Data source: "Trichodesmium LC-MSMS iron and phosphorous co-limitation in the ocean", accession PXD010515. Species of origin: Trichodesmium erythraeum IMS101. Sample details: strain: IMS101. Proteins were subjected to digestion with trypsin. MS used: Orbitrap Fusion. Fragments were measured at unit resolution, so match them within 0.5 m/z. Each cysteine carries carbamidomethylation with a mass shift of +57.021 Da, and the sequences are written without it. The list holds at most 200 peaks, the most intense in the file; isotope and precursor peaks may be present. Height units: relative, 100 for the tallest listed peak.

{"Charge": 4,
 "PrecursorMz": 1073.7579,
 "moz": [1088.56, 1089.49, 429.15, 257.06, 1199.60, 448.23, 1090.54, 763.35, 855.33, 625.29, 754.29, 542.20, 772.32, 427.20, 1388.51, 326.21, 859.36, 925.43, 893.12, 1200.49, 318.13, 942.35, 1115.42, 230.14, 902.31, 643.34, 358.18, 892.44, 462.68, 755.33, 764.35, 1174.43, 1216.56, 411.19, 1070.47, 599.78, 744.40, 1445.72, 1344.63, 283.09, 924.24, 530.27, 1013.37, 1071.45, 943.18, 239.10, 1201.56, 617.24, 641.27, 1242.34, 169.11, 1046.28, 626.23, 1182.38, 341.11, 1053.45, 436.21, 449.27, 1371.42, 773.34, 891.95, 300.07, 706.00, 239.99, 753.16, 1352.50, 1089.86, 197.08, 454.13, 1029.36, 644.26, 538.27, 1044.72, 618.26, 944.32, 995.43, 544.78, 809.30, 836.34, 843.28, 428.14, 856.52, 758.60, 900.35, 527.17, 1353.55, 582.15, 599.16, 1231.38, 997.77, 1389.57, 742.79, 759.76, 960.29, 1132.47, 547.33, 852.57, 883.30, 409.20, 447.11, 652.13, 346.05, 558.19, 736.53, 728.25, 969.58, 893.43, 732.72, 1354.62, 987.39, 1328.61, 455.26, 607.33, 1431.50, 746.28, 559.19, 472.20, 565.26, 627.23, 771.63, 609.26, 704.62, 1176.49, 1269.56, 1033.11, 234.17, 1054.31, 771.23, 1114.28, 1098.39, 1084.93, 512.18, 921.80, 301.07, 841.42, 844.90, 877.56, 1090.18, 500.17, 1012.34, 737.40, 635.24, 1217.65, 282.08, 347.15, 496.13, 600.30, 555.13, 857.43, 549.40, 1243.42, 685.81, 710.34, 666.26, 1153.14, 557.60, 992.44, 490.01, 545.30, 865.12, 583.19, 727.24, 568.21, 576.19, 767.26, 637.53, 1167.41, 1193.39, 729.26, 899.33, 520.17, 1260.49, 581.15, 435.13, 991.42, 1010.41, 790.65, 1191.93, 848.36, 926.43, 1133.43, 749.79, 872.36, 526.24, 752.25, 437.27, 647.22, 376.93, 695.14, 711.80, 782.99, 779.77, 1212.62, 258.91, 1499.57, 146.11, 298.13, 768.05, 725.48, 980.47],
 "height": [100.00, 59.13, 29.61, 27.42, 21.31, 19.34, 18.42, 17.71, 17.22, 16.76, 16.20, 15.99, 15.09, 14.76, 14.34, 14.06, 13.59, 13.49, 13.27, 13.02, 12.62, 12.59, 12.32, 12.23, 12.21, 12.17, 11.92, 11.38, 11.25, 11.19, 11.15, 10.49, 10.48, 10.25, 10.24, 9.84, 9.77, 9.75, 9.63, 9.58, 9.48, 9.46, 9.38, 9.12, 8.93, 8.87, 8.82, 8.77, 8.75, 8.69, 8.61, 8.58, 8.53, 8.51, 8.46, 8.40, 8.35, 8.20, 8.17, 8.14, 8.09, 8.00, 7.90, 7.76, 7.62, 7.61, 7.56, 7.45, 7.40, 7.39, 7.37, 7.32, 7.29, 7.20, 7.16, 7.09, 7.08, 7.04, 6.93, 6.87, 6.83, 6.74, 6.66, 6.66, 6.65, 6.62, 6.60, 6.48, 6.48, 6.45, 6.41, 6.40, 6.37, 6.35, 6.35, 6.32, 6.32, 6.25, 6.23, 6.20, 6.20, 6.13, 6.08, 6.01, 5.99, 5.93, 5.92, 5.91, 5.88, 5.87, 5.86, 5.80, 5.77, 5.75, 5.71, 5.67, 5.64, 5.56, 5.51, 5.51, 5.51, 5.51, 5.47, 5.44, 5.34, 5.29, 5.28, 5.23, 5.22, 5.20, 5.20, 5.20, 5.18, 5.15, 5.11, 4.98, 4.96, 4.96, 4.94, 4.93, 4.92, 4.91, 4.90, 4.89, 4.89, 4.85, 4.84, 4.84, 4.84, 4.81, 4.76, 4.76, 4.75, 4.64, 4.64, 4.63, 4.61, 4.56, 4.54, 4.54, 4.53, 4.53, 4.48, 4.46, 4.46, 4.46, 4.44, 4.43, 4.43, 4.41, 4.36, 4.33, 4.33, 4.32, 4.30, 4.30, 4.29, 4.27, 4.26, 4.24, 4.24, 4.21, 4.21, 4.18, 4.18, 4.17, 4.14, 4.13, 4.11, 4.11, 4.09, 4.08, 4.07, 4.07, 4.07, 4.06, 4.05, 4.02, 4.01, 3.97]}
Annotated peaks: y10 (1088.56), y10 isotope (1089.49), b4 (429.15), y11-17 (1199.60), y4 (448.23), y7 (763.35), b8 (855.33), b6 (625.29), b7 (754.29), b13 (1388.51), b9-17 (925.43), b9 (942.35), y8 (892.44), y7 isotope (764.35), y11 (1216.56), b4-18 (411.19), y10-18 (1070.47), y13 (1445.72), y12 (1344.63), b3-18 (283.09), y5-17 (530.27), b9 isotope (943.18), b6 isotope (626.23), b11-18 (1182.38), b10-18 (1053.45), b8 isotope (856.52), b13 isotope (1389.57), y5 (547.33), y2 (234.17), b10-18 isotope (1054.31), y11 isotope (1217.65), y9 (991.42), b9-17 isotope (926.43), b5 (526.24)
Interpretation: ATQQPVETSEESTATQQPVETSEESTATQQPVETDVTLSK
Match confidence: high, 90%
Mods: none | Calculated monoisotopic mass: 4290.9987 Da | Bond coverage: 17 of 39 | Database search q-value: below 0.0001 | Protein match: CpcD phycobilisome linker-like (Tery_0986, Q117F8) | Taxon: Trichodesmium erythraeum | Measured neutral mass: 4291.002 Da | Residues whose order the peaks leave open: A1-Q4, E10-T13, A14-A27, T34-D35, T37-L38, S39-K40